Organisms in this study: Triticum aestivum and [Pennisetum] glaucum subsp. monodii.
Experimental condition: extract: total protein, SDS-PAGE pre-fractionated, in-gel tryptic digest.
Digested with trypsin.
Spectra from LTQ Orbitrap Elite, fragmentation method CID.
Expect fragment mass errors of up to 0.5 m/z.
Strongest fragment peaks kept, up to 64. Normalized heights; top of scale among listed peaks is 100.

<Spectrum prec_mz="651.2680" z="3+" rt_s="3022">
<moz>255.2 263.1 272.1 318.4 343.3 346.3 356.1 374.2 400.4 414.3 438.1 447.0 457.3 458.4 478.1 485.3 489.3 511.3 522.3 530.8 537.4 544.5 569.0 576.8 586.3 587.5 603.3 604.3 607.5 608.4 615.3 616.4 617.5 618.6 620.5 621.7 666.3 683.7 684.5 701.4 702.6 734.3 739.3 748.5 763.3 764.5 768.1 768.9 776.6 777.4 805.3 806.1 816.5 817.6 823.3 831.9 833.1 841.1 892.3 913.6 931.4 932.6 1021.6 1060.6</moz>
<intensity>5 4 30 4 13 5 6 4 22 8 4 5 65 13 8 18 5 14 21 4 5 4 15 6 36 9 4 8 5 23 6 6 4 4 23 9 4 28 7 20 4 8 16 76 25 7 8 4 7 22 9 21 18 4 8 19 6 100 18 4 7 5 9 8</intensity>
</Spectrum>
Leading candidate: RQEAYDEEDDDEGGAPR
Chance of being right: 0.99
Modified residues: none; Chemical formula: C77H114N24O36; Precursor mass error: -0.3 ppm; Share of listed intensity explained: 74%; Bonds covered: 11 of 16; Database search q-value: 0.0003; Observed mass: 1950.782 Da
Annotation: [(255.2, "y2-NH3+"), (272.1, "y2+"), (343.3, "y3+"), (400.4, "y4+ or y8-NH3++"), (414.3, "b3+"), (457.3, "y5+"), (458.4, "y5+ iso1"), (485.3, "b4+"), (511.3, "b8++"), (530.8, "y10++"), (569.0, "b9++"), (586.3, "y6+"), (587.5, "y6+ iso1"), (620.5, "a5+"), (683.7, "b11++"), (701.4, "y7+"), (702.6, "y7+ iso1"), (734.3, "y13++"), (739.3, "b12-H2O++"), (748.5, "b12++"), (763.3, "b6+"), (764.5, "b6+ iso1"), (768.1, "b13-H2O++"), (805.3, "b14++"), (816.5, "y8+"), (817.6, "y8+ iso1"), (831.9, "b15-H2O++"), (841.1, "b15++"), (892.3, "b7+"), (931.4, "y9+"), (932.6, "y9+ iso1"), (1021.6, "b8+"), (1060.6, "y10+")]